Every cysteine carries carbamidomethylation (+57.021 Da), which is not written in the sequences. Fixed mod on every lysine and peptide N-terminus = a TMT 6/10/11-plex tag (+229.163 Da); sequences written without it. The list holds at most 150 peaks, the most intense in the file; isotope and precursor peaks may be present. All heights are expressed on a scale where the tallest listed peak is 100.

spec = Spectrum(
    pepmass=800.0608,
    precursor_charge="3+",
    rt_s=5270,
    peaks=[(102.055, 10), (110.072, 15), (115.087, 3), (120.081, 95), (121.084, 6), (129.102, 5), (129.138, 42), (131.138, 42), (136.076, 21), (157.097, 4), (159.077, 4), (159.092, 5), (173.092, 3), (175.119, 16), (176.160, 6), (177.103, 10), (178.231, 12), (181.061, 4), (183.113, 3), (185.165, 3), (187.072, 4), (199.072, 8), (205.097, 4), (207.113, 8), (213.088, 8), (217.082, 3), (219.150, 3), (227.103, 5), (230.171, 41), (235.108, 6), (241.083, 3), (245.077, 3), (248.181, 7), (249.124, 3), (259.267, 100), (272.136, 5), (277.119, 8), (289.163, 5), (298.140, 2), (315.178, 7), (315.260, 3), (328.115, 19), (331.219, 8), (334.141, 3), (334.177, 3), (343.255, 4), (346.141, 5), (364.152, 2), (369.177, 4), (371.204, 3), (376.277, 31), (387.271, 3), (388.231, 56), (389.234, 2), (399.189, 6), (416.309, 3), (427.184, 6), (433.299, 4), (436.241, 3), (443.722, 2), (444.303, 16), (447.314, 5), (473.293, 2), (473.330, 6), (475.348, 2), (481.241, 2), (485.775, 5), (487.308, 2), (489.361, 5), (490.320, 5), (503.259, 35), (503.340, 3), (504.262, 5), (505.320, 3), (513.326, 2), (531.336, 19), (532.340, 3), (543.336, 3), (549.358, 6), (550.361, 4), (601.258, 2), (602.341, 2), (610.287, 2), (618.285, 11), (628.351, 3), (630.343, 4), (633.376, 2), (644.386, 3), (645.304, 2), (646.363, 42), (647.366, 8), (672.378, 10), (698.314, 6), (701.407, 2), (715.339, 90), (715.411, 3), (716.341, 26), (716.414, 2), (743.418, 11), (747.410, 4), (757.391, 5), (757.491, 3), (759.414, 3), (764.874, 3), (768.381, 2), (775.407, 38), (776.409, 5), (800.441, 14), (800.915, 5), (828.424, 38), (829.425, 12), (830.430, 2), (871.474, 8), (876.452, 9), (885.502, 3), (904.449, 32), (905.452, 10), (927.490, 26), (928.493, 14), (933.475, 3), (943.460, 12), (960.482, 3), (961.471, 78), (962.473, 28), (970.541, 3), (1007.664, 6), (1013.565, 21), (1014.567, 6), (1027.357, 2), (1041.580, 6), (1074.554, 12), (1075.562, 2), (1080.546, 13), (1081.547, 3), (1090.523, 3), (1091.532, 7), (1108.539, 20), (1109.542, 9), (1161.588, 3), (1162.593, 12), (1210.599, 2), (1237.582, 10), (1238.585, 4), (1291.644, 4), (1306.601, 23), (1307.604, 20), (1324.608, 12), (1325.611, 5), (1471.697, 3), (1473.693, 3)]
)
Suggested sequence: TLSN(+0.98)EEGFESFVIPDDVGGR
Reliability: secure
Alternative assignments: none close
Modifications: deamidation on N4
Molecular formula: C102[13C]4H161N24[15N]O38
Calculated mass: 2397.1539 Da
Precursor error: +2.8 ppm
Matched intensity: 71%
Backbone bonds with an ion: 18 of 19
Protein's organism: Bacillus subtilis
Measured neutral mass: 2397.161 Da
Peak annotations: 120.081 -> Imm-F; 715.339 -> y7+; 961.471 -> b7+; 388.231 -> y4+; 646.363 -> b4+; 131.138 -> tag reporter; 129.138 -> tag reporter; 230.171 -> cleaved tag; 775.407 -> b5+; 828.424 -> y8+; 503.259 -> y5+; 904.449 -> b6+; 962.473 -> b7+ 13C; 716.341 -> y7+ 13C; 927.490 -> y9+; 1306.601 -> b10-H2O+; 1108.539 -> b8+; 1307.604 -> b10-H2O+ 13C; 531.336 -> b3+; 328.115 -> int. PDD; 175.119 -> y1+; 444.303 -> b2+; 928.493 -> y9+ 13C; 1080.546 -> a8+; 1074.554 -> y10+; 829.425 -> y8+ 13C; 1324.608 -> b10+; 943.460 -> b7-H2O+; 618.285 -> y6+; 102.055 -> Imm-E; 177.103 -> int. GF-CO; 905.452 -> b6+ 13C; 1237.582 -> b9+; 876.452 -> a6+; 1109.542 -> b8+ 13C; 647.366 -> b4+ 13C; 213.088 -> int. PD; 331.219 -> b1+; 199.072 -> int. ES-H2O; 277.119 -> int. FE; 207.113 -> int. SF-CO; 235.108 -> int. SF; 427.184 -> int. PDDV; 121.084 -> Imm-F 13C; 698.314 -> y7-NH3+; 289.163 -> y3+; 504.262 -> y5+ 13C; 1325.611 -> b10+ 13C; 776.409 -> b5+ 13C; 272.136 -> y3-NH3+; 346.141 -> int. FES-H2O; 129.102 -> int. VG-CO; 757.391 -> b5-H2O+; 205.097 -> int. GF; 187.072 -> int. EG; 747.410 -> a5+; 1238.585 -> b9+ 13C; 159.077 -> int. EG-CO; 157.097 -> int. VG; 1081.547 -> a8+ 13C; 933.475 -> a7+; 1161.588 -> y11+; 334.177 -> int. SFV; 217.082 -> int. ES; 245.077 -> int. N(+0.98)E; 503.340 -> a3+; 249.124 -> int. FE-CO; 628.351 -> b4-H2O+; 416.309 -> a2+; 532.340 -> b3+ 13C; 371.204 -> y4-NH3+; 1090.523 -> b8-H2O+; 334.141 -> int. EGF; 601.258 -> y6-NH3+; 1075.562 -> y10+ 13C; 830.430 -> y8+ 13C2; 389.234 -> y4+ 13C; 364.152 -> int. FES; 513.326 -> b3-H2O+

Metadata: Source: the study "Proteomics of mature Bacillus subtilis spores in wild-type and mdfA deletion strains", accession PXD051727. Sample: Bacillus subtilis PY79. The sample: strain: PY79; material: mature spores; extract: high pH reversed-phase peptide fraction; fraction: 2. Peptides were produced with trypsin as the protease. The mass spectrometer was Orbitrap Fusion.